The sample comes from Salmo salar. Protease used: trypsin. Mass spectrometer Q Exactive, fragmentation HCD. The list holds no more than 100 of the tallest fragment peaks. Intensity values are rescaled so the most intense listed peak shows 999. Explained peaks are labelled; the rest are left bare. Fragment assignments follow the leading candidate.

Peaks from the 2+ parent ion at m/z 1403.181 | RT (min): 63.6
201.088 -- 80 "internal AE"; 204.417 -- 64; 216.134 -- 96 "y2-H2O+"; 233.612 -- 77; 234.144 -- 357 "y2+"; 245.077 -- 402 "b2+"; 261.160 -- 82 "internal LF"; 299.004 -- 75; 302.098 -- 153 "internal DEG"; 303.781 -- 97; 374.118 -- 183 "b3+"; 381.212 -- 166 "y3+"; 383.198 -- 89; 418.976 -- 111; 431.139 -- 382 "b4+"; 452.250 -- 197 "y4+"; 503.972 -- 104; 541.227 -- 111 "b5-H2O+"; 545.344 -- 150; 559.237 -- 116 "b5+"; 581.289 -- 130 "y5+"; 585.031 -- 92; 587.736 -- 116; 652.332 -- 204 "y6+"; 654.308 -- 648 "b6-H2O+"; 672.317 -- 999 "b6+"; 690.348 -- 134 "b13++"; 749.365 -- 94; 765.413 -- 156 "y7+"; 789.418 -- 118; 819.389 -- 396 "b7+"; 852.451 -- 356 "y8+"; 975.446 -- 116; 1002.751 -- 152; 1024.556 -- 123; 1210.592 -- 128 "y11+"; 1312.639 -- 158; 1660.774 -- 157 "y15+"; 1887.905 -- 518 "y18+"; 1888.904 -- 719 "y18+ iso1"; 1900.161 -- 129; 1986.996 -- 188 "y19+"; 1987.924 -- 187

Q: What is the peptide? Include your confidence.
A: (ac)-SDEGKLFVGGLSFDTTEQSLAEAFSK [secure, 99%]

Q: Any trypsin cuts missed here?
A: Missed after K5; count 1.